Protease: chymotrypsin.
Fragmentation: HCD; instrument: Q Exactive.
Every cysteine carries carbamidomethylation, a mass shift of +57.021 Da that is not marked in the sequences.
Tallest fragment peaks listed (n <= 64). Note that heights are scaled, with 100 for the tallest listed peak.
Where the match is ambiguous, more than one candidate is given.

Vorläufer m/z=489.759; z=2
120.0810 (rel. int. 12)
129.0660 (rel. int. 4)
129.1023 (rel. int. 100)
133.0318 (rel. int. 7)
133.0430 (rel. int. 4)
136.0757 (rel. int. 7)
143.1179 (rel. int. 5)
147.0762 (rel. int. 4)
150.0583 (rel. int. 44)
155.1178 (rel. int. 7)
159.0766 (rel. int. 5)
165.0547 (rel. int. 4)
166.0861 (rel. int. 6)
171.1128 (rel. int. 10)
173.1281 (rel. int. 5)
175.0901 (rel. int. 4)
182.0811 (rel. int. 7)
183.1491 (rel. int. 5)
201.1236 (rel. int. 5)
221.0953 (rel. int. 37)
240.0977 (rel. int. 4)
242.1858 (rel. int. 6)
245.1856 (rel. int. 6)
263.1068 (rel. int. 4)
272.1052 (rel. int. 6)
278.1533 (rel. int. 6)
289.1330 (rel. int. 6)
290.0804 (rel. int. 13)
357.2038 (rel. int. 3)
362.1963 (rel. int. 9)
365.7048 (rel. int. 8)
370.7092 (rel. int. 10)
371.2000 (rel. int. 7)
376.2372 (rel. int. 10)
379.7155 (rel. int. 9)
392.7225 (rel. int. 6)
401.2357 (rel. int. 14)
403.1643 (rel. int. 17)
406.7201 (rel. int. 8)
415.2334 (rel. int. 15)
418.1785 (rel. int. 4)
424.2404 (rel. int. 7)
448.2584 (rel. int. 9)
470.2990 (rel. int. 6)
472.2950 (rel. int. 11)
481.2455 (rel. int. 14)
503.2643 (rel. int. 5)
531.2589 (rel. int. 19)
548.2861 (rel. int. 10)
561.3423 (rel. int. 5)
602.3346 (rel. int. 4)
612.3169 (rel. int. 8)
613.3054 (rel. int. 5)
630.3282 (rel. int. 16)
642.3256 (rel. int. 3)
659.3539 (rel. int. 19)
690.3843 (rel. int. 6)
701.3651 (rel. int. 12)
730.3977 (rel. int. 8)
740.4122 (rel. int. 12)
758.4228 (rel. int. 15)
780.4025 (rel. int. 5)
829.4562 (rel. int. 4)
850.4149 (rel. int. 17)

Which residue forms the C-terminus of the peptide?
Methionine, written M.

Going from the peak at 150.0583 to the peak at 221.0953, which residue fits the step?
The spacing of 71.0370 matches alanine (A), whose residue mass is 71.0371.

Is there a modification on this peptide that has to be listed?
No, none to report.

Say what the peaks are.
150.06 y1 +M | 221.10 y2 +A | 448.26 y4 +KV | 561.34 y5 +I | 690.38 y6 +E | 850.41 y7 +C | 289.13 b2 +KC | 418.18 b3 +E | 531.26 b4 +I | 659.35 b5 +K | 758.42 b6 +V | 379.72 b6²⁺ | 829.46 b7 +A | 415.23 b7²⁺ | 272.11 b2-NH3 | 642.33 b5-NH3 | 740.41 b6-H2O | 370.71 b6-H2O²⁺ | 371.20 b6-NH3²⁺ | 406.72 b7-NH3²⁺ | 503.26 a4 | 481.25 precursor-NH3²⁺ | 143.12 int. VA-CO | 171.11 int. VA | 242.19 int. IK | 290.08 int. CE | 403.16 int. CEI | 470.30 int. EIKV | 133.04 immonium C(cam)

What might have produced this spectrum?
* KCEIKVAM	90%